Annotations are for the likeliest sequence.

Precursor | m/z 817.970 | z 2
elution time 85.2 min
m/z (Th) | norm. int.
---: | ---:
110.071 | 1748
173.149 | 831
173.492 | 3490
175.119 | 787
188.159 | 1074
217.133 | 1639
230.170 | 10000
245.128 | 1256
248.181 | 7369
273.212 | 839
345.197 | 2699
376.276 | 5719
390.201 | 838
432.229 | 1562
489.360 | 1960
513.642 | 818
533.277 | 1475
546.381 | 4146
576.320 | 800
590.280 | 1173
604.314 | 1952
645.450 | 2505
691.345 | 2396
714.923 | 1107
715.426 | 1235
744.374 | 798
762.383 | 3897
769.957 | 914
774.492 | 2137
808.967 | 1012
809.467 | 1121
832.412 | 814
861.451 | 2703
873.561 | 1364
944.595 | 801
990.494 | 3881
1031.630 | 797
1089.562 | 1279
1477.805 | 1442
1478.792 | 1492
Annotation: y1 (376.28) | y2 (489.36) | y3 (546.38) | y4 (645.45) | y5 (774.49) | y6 (873.56) | y7 (944.60) | y8 (1031.63) | b1 (345.20) | b2 (432.23) | b3 (533.28) | b4 (604.31) | b5 (691.35) | b6 (762.38) | b7 (861.45) | b8 (990.49) | b9 (1089.56) | b6-H2O (744.37) | a4 (576.32) | precursor-H2O++ (808.97) | intact tag (230.17) | precursor-H2O++ isotope (809.47)
Rank 1: [TMT6plex]-DSTASAVEVGLK[TMT6plex]
How sure: near certain, 99%
Mods: a TMT 6/10/11-plex tag on the N-terminus and a TMT 6/10/11-plex tag on K12; Matched intensity: 66%; Bond coverage: 11 of 11

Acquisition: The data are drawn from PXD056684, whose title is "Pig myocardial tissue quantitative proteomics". Sample origin: Sus scrofa domesticus. Recorded for this sample: strain: Large White; material: myocardial tissue. Proteins were subjected to digestion with trypsin. The instrument in this experiment was Orbitrap Fusion; ions were fragmented by HCD.